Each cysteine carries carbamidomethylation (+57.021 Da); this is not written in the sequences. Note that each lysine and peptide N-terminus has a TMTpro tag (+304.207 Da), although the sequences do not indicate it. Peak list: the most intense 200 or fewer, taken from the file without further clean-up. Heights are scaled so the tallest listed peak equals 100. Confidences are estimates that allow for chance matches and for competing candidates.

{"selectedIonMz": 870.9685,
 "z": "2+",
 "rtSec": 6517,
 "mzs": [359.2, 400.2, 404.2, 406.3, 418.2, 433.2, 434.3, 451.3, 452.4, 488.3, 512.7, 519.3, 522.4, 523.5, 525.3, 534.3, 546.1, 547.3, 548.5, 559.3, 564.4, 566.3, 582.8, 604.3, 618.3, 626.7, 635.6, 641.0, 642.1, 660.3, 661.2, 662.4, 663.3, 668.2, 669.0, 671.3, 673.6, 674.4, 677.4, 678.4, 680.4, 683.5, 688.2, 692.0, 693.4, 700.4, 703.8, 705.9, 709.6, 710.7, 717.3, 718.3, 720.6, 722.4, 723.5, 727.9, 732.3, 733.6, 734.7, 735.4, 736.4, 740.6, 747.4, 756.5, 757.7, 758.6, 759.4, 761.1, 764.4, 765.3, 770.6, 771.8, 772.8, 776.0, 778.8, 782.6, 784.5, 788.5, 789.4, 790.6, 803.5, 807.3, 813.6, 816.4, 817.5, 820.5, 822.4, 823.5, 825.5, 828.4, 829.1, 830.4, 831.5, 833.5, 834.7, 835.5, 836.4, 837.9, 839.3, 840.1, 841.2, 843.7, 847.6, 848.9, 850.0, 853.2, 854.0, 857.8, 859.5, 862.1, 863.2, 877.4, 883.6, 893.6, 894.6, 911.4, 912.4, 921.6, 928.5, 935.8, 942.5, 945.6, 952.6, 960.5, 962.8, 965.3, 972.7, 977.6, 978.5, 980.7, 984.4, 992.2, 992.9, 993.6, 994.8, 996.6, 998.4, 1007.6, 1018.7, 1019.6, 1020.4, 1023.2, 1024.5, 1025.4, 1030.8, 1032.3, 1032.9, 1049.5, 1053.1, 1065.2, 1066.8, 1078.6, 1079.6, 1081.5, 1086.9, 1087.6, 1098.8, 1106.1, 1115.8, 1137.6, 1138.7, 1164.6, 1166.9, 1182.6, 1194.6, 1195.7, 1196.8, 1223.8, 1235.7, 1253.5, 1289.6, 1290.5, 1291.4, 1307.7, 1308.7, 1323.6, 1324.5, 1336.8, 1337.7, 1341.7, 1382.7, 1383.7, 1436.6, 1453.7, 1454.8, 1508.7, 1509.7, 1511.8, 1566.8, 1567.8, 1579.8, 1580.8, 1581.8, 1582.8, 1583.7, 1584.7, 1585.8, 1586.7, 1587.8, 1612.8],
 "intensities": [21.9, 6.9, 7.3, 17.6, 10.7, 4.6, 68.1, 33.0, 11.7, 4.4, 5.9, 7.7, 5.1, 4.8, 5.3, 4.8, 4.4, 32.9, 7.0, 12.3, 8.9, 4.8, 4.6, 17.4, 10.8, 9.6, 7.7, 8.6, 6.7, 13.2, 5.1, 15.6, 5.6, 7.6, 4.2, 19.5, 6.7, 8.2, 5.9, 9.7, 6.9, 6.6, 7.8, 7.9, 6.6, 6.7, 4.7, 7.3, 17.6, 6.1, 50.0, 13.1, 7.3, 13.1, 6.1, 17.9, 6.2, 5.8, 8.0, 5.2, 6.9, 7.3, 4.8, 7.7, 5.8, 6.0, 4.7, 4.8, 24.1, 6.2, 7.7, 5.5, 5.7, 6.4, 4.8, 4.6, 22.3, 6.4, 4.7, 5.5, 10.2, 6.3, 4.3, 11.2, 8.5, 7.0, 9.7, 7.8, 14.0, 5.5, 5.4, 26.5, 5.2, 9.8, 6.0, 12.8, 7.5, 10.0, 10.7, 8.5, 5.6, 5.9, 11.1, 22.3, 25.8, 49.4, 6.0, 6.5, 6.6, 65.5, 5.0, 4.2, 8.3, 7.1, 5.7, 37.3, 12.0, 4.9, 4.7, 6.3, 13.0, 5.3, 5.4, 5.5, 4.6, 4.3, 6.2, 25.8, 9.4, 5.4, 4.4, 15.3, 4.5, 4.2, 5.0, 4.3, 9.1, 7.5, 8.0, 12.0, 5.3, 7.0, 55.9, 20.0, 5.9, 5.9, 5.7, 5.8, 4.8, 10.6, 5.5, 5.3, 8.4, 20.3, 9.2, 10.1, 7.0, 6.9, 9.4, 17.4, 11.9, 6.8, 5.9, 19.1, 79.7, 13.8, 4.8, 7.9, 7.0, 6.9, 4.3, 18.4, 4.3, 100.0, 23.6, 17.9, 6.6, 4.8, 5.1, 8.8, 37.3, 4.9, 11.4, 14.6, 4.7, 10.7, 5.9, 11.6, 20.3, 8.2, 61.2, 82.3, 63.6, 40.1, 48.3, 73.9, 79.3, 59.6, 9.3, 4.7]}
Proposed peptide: ELGCFLGTAEALR 0.99
Mods: only the fixed ones; Precursor error: +1.3 ppm; Matched intensity: 36%; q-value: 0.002; Source protein: Vasopressin-neurophysin 2-copeptin (Avp, P01186); Residues whose order the peaks leave open: none
Peak annotations:
y12 1307.7
y11 1194.6
b1 434.3
precursor-H2O^2 862.1
b6 1024.5
y7 717.3
b5 911.4
b10 1382.7
b2 547.3
y8 830.4
y9 977.6
b4 764.4
y12 isotope 1308.7
y3 359.2
b7 1081.5
b12 1566.8
b6 isotope 1025.4
b8 1182.6
a1 406.3
b3 604.3
y10 1137.6
b11 1453.7
y11 isotope 1195.7
y6 660.3
y7 isotope 718.3
y5 559.3
b5 isotope 912.4
y10 isotope 1138.7
y9 isotope 978.5
b12 isotope 1567.8
a2 519.3
b2 isotope 548.5
b9-H2O 1235.7
b9 1253.5
a4 736.4
b8-H2O 1164.6
b4 isotope 765.3
y9-NH3 960.5
y8 isotope 831.5
y6 isotope 661.2
b10 isotope 1383.7
b11 isotope 1454.8
y4 488.3
y12-H2O 1289.6

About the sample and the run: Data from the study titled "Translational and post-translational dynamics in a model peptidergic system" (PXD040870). In terms of species, the sample is from Rattus norvegicus. Tissue lysed, trypsin digested, TMTpro 16-plex labelled and pooled; high pH reversed-phase fractionation (20 fractions) or TiO2/FeNTA phosphopeptide enrichment; nano-LC Orbitrap Fusion Lumos, SPS-MS3. The digesting enzyme was trypsin. The instrument was Orbitrap Fusion Lumos, and the fragmentation method was CID. The fragment scans are low resolution (about ±0.5 m/z).